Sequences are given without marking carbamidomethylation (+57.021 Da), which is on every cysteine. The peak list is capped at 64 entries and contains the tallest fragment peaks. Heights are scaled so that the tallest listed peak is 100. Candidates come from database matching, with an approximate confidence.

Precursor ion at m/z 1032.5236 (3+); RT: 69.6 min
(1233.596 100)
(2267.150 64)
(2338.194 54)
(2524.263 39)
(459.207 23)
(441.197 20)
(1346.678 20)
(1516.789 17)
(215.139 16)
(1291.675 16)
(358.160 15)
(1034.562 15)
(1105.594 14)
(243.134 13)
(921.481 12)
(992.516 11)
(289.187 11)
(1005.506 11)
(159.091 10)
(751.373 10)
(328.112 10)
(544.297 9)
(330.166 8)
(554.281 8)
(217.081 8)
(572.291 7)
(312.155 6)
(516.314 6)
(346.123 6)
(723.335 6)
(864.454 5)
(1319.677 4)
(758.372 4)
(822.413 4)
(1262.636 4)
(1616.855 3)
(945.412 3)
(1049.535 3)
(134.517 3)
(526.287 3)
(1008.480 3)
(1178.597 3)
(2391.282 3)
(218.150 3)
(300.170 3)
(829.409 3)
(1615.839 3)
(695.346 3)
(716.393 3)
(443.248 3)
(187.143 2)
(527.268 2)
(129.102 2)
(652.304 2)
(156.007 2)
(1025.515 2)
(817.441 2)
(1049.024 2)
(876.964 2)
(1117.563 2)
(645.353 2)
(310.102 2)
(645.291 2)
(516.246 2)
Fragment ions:
218.150: y2+ +AK
289.187: y3+ +A
516.314: y5+ +NL
645.353: y6+ +E
716.393: y7+ +A
817.441: y8+ +T
1005.506: y10+ +GM
1233.596: y12+ +PM
1346.678: y13+ +L
1516.789: y14+ +K(+42.01)
1615.839: y15+ +V
876.964: y16++ +H
1049.024: y19++ +TDQ
2267.150: y21+ +GL
2338.194: y22+ +A
2524.263: y23+ +W
1262.636: y23++
243.134: b2+ +LE
358.160: b3+ +D
459.207: b4+ +T
572.291: b5+ +L
758.372: b6+ +W
829.409: b7+ +A
129.102: y1-H2O+
441.197: b4-H2O+
554.281: b5-H2O+
215.139: a2+
330.166: a3+
544.297: a5+
217.081: int DT
300.170: int LW
328.112: int EDT-H2O
346.123: int EDT
516.246: int DTLW
159.091: imm(W)
1049.535: y19++ M+1
1616.855: y15+ M+1
Candidate peptides: {"LEDTLWAGLTDQHVK(+42.01)LPMGMTAENLAAK": 0.99}
Monoisotopic mass: 3094.5467 Da
Precursor error: +0.7 ppm
Bond coverage: 19 of 27
Organism: Mus musculus
Measured neutral mass: 3094.549 Da

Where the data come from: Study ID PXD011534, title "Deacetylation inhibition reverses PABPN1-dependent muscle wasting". This one is from Mus musculus. Experimental condition: genotype: PABPN1 knockdown (shRNA); extract: acetyl-lysine peptide enrichment. Proteins were subjected to digestion with trypsin. The peptides were measured on Q Exactive.